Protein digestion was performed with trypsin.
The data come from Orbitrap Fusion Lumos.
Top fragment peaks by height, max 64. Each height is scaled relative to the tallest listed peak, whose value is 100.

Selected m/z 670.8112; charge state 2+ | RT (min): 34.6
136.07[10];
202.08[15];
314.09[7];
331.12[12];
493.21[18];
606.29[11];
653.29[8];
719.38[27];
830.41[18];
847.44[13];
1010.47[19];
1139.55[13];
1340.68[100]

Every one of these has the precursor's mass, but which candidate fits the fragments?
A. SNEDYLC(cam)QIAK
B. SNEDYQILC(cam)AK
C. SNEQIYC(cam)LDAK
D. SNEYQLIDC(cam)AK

D

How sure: very strong
Ion assignments: 493.21 [y4+] | 606.29 [y5+] | 719.38 [y6+] | 847.44 [y7+] | 1139.55 [y9+] | 202.08 [b2+] | 331.12 [b3+] | 314.09 [b3-NH3+] | 830.41 [b7-H2O+] | 136.07 [Y immonium]